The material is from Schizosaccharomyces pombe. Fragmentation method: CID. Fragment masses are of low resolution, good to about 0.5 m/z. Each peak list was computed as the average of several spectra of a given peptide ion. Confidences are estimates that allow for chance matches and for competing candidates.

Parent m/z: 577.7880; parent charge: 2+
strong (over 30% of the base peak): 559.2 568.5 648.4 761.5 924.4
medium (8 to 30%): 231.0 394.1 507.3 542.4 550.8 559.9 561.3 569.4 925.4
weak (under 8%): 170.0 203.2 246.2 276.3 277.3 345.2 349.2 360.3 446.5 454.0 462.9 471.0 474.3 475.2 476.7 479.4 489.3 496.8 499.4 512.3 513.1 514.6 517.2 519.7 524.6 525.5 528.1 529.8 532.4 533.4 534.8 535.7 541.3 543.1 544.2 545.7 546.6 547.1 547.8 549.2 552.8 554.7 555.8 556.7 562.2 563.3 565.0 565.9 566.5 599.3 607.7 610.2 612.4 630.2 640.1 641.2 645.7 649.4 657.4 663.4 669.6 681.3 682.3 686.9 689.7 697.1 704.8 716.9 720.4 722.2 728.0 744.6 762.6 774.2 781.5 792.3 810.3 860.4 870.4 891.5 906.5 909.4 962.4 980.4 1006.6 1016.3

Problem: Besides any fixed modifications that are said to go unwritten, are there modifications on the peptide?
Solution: The answer is no.

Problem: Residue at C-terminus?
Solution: R, that is, arginine.

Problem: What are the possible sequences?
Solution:
1. TEYISSEVAR - 99%

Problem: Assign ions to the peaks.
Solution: y8 (924.4), prec-18(2+) (568.5), y6 (648.4), y7 (761.5), y5 (561.3), y8 13C (925.4), b3 (394.1), b2 (231.0), b4 (507.3), a4 (479.4), y4 (474.3), y6 13C (649.4), b8 (909.4), y5 13C (562.2), y8(2+) (462.9), y7 13C (762.6), b9 (980.4), a2 (203.2), y3 (345.2), y2 (246.2), b7 (810.3), b8-18 (891.5), b4-18 (489.3), y8-18 (906.5), y4 13C (475.2)